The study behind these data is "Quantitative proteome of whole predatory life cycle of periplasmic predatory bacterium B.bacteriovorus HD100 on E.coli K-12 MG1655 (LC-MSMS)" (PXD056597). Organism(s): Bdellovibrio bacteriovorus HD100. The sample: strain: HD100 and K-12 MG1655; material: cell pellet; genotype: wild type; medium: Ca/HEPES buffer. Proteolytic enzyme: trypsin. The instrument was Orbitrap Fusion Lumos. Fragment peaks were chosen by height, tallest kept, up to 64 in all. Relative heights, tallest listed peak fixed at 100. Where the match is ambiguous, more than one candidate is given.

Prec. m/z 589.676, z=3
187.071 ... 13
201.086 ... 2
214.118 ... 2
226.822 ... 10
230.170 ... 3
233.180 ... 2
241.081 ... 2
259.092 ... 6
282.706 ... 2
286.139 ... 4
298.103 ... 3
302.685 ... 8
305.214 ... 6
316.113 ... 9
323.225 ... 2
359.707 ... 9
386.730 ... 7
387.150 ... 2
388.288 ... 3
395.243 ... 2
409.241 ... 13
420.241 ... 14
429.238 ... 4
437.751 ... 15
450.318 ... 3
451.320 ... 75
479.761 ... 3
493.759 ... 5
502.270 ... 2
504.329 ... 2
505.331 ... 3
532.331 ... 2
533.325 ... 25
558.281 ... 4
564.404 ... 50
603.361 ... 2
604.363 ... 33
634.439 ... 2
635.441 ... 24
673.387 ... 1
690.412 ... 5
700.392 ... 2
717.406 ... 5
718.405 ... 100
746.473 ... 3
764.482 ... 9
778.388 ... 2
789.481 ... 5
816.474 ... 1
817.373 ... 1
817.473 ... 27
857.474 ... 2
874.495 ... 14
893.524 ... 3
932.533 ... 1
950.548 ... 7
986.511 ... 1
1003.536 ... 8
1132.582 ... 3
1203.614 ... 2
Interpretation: [TMTpro]-DIANVGEEALK[TMTpro], secure, 99%
Modified residues: a TMTpro tag on the N-terminus and a TMTpro tag on K11
Molecular formula: C65[13C]14H133N15[15N]4O25
Calculated monoisotopic mass: 1766.0071 Da
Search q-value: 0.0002
Protein: DNA-directed RNA polymerase subunit beta (rpoB, Q6MJ09)
Location: 875-885
Taxon: Bdellovibrio bacteriovorus
Observed mass: 1766.006 Da
Residues whose order the peaks leave open: none
Ion assignments:
187.071 ... 13 (internal-GE)
201.086 ... 2 (internal-EA)
214.118 ... 2 (internal-NV)
226.822 ... 10 (?)
230.170 ... 3 (?)
233.180 ... 2 (?)
241.081 ... 2 (internal-EE-H2O)
259.092 ... 6 (internal-EE)
282.706 ... 2 (y2++)
286.139 ... 4 (internal-VGE)
298.103 ... 3 (internal-GEE-H2O)
302.685 ... 8 (?)
305.214 ... 6 (intact tag)
316.113 ... 9 (internal-GEE)
323.225 ... 2 (?)
359.707 ... 9 (?)
386.730 ... 7 (?)
387.150 ... 2 (internal-GEEA)
388.288 ... 3 (?)
395.243 ... 2 (?)
409.241 ... 13 (?)
420.241 ... 14 (b1)
429.238 ... 4 (?)
437.751 ... 15 (?)
450.318 ... 3 (?)
451.320 ... 75 (y1)
479.761 ... 3 (?)
493.759 ... 5 (?)
502.270 ... 2 (?)
504.329 ... 2 (?)
505.331 ... 3 (a2)
532.331 ... 2 (?)
533.325 ... 25 (b2)
558.281 ... 4 (?)
564.404 ... 50 (y2)
603.361 ... 2 (?)
604.363 ... 33 (b3)
634.439 ... 2 (?)
635.441 ... 24 (y3)
673.387 ... 1 (?)
690.412 ... 5 (a4)
700.392 ... 2 (b4-H2O)
717.406 ... 5 (?)
718.405 ... 100 (b4)
746.473 ... 3 (y4-H2O)
764.482 ... 9 (y4)
778.388 ... 2 (?)
789.481 ... 5 (a5)
816.474 ... 1 (?)
817.373 ... 1 (?)
817.473 ... 27 (b5)
857.474 ... 2 (b6-NH3)
874.495 ... 14 (b6)
893.524 ... 3 (y5)
932.533 ... 1 (y6-H2O)
950.548 ... 7 (y6)
986.511 ... 1 (b7-NH3)
1003.536 ... 8 (b7)
1132.582 ... 3 (b8)
1203.614 ... 2 (b9)